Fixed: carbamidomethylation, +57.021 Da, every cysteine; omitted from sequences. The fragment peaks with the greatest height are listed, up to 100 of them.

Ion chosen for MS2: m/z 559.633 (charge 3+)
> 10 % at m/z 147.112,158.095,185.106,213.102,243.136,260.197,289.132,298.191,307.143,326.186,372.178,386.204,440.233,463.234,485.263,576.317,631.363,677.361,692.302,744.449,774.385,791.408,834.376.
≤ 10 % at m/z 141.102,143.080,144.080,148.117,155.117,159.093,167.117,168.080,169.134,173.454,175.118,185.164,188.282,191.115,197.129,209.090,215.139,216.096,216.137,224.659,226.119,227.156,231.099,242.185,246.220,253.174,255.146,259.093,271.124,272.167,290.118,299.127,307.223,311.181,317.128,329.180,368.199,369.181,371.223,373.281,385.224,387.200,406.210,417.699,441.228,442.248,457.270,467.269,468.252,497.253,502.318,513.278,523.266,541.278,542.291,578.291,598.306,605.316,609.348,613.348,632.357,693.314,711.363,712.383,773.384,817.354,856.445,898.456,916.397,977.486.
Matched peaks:
| m/z | ion |
|---|---|
| 147.112 | y1 |
| 260.197 | y2 |
| 373.281 | y3 |
| 502.318 | y4 |
| 631.363 | y5 |
| 744.449 | y6 |
| 143.080 | b2 |
| 385.224 | b4 |
| 442.248 | b5 |
| 605.316 | b6 |
| 834.376 | b8 |
| 242.185 | y2-H2O |
| 613.348 | y5-H2O |
| 368.199 | b4-NH3 |
| 817.354 | b8-NH3 |
| 148.117 | y1+i |
Top hit: AANKGYNDVIEELLK (almost certain)
Matched intensity: 19%; Backbone bonds with an ion: 11 of 14; Organism: Mus musculus; Precursor neutral mass: 1675.877 Da; Stretches of unproven order: N3-K4, N7-D8

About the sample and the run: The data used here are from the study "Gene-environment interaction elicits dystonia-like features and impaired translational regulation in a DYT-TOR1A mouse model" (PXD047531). The sample was taken from Mus musculus. The sample: material: cerebral cortex; treatment: naive (no nerve injury); fraction: 5. Cleavage enzyme: trypsin. The fragmentation method was HCD, and the measurements were made on Orbitrap Fusion.